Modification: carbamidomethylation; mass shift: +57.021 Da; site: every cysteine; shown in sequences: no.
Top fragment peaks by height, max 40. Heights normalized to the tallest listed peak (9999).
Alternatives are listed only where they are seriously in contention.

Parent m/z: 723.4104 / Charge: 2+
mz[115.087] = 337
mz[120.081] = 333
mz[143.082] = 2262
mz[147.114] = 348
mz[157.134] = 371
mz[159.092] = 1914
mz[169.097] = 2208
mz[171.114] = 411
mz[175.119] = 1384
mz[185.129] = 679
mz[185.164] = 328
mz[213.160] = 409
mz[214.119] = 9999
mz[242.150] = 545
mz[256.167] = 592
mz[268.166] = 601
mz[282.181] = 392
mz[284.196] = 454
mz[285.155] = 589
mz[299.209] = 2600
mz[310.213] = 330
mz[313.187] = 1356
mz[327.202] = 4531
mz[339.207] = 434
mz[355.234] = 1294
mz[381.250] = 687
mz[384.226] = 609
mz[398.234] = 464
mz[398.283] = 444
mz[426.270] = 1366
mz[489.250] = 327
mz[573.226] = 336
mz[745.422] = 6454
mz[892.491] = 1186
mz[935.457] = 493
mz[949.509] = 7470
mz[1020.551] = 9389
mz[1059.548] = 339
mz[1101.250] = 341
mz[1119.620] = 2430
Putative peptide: AAALVAGFPTTTAVR, probability 0.99
Elemental formula: C65H108N18O19 | Share of listed intensity explained: 81% | Protein match: 3-ketoacyl-CoA thiolase (BJF96_g2955, A0A2J8E927) | Protein positions: 96-110 | Precursor neutral mass: 1444.806 Da | Residues whose order the peaks leave open: P9-V14
Assignments: 115.087 (a2), 120.081 (Imm-F), 143.082 (b2), 157.134 (internal AL-CO), 171.114 (internal VA), 175.119 (y1), 185.129 (internal AL), 185.164 (internal LV-CO), 213.160 (internal LV), 214.119 (b3), 256.167 (internal AAL), 284.196 (internal ALV), 299.209 (a4), 327.202 (b4), 355.234 (internal AALV), 426.270 (b5), 745.422 (y7), 892.491 (y8), 949.509 (y9), 1020.551 (y10), 1119.620 (y11)

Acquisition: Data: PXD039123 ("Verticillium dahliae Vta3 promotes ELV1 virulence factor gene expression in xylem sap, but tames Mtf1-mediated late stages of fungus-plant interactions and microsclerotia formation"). Sample origin: Verticillium dahliae JR2. The sample: strain: JR2; material: mycelium; medium: potato dextrose medium; time: 5 days growth; extract: GFP-Trap pull-down eluate. Protein cleavage by trypsin. What were the spectra measured on? Q Exactive HF. Fragments with a clear isotope pattern were recalculated as singly charged ions.